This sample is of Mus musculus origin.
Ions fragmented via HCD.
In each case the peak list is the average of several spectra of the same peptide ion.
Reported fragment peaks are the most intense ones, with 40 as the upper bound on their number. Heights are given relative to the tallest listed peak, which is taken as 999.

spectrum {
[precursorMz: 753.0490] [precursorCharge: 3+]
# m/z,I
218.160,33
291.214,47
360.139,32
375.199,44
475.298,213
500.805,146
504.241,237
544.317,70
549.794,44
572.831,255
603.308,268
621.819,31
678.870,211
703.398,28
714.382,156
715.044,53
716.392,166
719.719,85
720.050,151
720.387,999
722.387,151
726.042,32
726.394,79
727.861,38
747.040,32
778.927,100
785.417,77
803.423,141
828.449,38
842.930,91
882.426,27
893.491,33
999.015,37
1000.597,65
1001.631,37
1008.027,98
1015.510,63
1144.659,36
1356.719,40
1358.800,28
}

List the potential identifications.
[iTRAQ4plex]-TEEVLSPDGSPSK[iTRAQ4plex]S[Phospho]PSK[iTRAQ4plex]
P(correct): 90%
Alternative assignments: [iTRAQ4plex]-TEEVLSPDGSPS[Phospho]K[iTRAQ4plex]SPSK[iTRAQ4plex] (confidence 5%)

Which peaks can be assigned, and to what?
218.160 = a1; 291.214 = y1; 375.199 = b2; 475.298 = y3; 500.805 = y7-H3PO4^2+; 504.241 = b3; 544.317 = y4-H3PO4; 549.794 = y7^2+; 572.831 = y9-H3PO4^2+; 603.308 = b4; 621.819 = y9^2+; 678.870 = y11-H3PO4^2+; 716.392 = b5; 720.387 = prec-H3PO4^3+; 722.387 = y12-H3PO4^2+; 727.861 = y11^2+; 747.040 = prec-H2O^3+; 778.927 = y13-H3PO4^2+; 785.417 = b6-H2O; 803.423 = b6; 842.930 = b14-H3PO4^2+; 1000.597 = y7-H3PO4; 1015.510 = b8; 1144.659 = y9-H3PO4; 1356.719 = y11-H3PO4

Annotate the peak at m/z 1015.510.
The signal at m/z 1015.510 is annotated b8: the first 8 residues (TEEVLSPD), charge 1+.

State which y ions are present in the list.
y1, y3, y7, y9 and y11.